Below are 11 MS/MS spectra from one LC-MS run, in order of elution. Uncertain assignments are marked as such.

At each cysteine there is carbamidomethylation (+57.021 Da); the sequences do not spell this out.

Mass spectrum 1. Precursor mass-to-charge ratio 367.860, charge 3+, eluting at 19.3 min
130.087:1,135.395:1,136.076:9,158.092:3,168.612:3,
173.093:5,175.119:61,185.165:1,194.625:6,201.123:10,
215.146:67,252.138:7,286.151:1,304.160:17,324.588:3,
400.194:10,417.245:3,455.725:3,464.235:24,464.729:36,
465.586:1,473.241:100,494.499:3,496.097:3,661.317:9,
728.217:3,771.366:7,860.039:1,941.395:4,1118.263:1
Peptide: GVQRDEIER
Confidence: highly likely
Could also be: nothing close
What each peak is:
473.241: y7++
175.119: y1
464.729: y7-NH3++
464.235: b8++
304.160: y2
400.194: QRD internal
661.317: y5
455.725: b8-NH3++
417.245: y3
158.092: y1-NH3
286.151: y2-H2O

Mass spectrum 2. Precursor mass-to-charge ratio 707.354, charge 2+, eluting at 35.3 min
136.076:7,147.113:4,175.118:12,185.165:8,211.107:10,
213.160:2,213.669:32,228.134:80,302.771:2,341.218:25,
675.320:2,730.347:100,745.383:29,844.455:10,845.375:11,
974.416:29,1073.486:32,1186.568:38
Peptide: VQIVQ[+0.9840]DPSGGQER
Confidence: almost certain
Could also be: nothing close
What each peak is:
730.347: y7
228.134: b2
1186.568: y11
1073.486: y10
974.416: y9
341.218: b3
175.118: y1
845.375: y8
211.107: b2-NH3
185.165: IV-CO internal
213.160: IV internal

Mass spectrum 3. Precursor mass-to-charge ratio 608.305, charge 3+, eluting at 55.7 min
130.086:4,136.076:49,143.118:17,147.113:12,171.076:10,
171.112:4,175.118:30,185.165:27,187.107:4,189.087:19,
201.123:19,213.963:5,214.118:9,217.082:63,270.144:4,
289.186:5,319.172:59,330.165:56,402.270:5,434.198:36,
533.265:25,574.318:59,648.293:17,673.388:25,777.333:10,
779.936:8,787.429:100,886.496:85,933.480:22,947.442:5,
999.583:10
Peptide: STSLRM[+15.9949]LAGLEDVN[+0.9840]SGR
Confidence: almost certain
Could also be: nothing close
What each peak is:
319.172: y3
434.198: y4
175.118: y1
533.265: y5
933.480: b9
189.087: b2
648.293: y6
777.333: y7
171.076: b2-H2O
947.442: y9

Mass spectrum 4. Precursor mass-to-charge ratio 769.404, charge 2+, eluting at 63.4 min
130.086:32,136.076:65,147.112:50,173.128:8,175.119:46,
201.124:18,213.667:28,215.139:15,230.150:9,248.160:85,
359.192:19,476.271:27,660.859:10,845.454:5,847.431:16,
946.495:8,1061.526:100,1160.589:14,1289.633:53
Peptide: TDFDRLVVDVETK via the M+1 peak
Confidence: almost certain
Could also be: nothing close
What each peak is:
1061.526: b9
248.160: y2
1289.633: b11
147.112: y1
130.086: y1-NH3
476.271: y4
359.192: y3-H2O
847.431: b7
1160.589: b10
660.859: y11++
230.150: y2-H2O
946.495: b8

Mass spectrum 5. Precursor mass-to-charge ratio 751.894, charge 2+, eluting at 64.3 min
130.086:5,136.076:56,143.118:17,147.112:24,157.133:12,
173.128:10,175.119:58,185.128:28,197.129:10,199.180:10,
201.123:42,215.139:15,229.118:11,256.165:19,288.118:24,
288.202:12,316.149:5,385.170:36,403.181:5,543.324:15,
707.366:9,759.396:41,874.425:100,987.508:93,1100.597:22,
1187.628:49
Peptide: SDISLLDSESAPLR
Confidence: almost certain
Could also be: nothing close
What each peak is:
874.425: y8
987.508: y9
175.119: y1
1187.628: y11
201.123: IS internal
759.396: y7
385.170: b4-H2O
288.118: ESA internal
1100.597: y10
543.324: y5
288.202: y2
229.118: DI internal
173.128: IS-CO internal
316.149: b3
403.181: b4

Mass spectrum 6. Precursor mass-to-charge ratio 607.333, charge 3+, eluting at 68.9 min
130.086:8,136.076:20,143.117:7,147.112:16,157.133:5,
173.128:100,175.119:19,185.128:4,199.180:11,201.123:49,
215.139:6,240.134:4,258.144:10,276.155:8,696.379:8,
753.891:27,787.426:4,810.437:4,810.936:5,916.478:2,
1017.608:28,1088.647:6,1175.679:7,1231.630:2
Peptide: SLLDSESAPLRVYIEK
Confidence: almost certain
Could also be: nothing close
What each peak is:
173.128: a2
201.123: b2
1017.608: y8
753.891: y13++
136.076: immonium Y
147.112: y1
258.144: y2-H2O
130.086: y1-NH3
696.379: y12++
276.155: y2
1175.679: y10
1088.647: y9
810.936: y14++ iso1
810.437: y14++

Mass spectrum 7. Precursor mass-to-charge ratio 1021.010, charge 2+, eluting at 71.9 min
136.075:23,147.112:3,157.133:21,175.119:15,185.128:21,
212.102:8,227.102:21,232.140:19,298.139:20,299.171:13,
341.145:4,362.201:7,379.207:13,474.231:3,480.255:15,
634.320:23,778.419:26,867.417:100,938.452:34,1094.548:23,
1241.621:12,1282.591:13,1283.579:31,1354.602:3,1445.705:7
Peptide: AINPEAGFFGVAPGTSYKTN
Confidence: highly likely
Could also be: nothing close
What each peak is:
867.417: y8
938.452: y9
634.320: PGTSYK internal
136.075: immonium Y
1094.548: y11
227.102: PE internal
157.133: a2
185.128: b2
298.139: PEA internal
299.171: b3
1241.621: y12
212.102: NP internal
362.201: y3
1445.705: y14
341.145: NPE internal

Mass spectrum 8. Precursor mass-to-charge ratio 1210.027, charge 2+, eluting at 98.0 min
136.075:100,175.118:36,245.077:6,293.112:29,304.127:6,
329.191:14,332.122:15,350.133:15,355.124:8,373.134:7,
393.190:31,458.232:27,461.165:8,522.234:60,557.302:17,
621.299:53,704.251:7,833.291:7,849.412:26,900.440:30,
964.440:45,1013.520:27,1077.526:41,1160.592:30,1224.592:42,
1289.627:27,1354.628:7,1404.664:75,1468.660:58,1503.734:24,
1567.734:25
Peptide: EGYEQDEVDEFLDEVVESMR via the M+1 peak
Confidence: almost certain
Could also be: nothing close
What each peak is:
136.075: immonium Y
522.234: y4
1468.660: y12
621.299: y5
964.440: y8
1224.592: y10
1077.526: y9
175.118: y1
393.190: y3
293.112: YE internal
849.412: y7
1567.734: y13
332.122: b3-H2O
350.133: b3
461.165: b4-H2O
355.124: EQD-H2O internal
833.291: b7-H2O
704.251: b6-H2O
373.134: EQD internal
245.077: DE internal

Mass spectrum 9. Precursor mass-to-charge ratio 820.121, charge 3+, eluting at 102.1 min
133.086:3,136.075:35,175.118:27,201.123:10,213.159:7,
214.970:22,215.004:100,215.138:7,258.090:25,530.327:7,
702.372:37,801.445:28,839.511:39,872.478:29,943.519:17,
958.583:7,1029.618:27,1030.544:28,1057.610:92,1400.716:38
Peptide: RVALLTAGGFAPCLSAAVGDLIER via the M+1 peak
Confidence: highly likely
Could also be: nothing close
What each peak is:
1057.610: b11
839.511: b9
1400.716: y13
702.372: y6
872.478: y8
801.445: y7
1030.544: y10
1029.618: a11
175.118: y1
258.090: PC internal
943.519: y9
201.123: LS internal
530.327: y4
215.138: LT internal

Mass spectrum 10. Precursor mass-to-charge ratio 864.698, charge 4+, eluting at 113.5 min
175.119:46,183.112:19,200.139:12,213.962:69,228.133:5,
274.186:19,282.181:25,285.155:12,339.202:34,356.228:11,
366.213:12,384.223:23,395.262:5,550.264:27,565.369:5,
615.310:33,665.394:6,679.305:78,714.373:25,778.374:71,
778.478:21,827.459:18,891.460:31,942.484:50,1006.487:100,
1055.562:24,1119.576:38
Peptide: QVGVPALLVALN[+0.9840]KADMVDDEELLELVEM[+15.9949]EVR via the M+1 peak
Confidence: more likely than not
Could also be: QVGVPALLVALNKADMVDDEELLELVEM[+15.9949]EVR via the M+2 peak [less likely]
What each peak is (best match):
679.305: y5
778.374: y6
175.119: y1
615.310: y5-CH4SO
891.460: y7
550.264: y4
714.373: y6-CH4SO
282.181: PAL internal
384.223: b4
778.478: b8
274.186: y2
827.459: y7-CH4SO
200.139: a2
285.155: b3
366.213: b4-H2O
356.228: a4
665.394: b7
228.133: b2
565.369: PALLVA internal
395.262: PALL internal

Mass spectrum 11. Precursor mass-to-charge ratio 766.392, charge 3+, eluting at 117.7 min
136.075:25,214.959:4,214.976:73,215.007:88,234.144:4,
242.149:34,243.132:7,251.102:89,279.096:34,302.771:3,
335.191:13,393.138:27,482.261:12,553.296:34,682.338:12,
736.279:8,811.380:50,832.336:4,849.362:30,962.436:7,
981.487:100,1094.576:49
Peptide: DYNLN[+0.9840]DILLQLGIEEAFTSK
Confidence: highly likely
Could also be: nothing close
What each peak is:
981.487: y9
251.102: a2
811.380: y7
1094.576: y10
242.149: LQ internal
279.096: b2
553.296: y5
849.362: b7
393.138: b3
136.075: immonium Y
335.191: y3
482.261: y4
682.338: y6
736.279: b6
243.132: IE internal
962.436: b8
832.336: b7-NH3
234.144: y2

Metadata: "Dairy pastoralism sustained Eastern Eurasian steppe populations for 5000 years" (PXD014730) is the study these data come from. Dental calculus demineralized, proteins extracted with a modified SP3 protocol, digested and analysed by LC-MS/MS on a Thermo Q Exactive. The sample: organism: Homo sapiens (ancient); material: dental calculus; extract: demineralized, SP3 protein extraction. Digested with trypsin. The instrument was Q Exactive.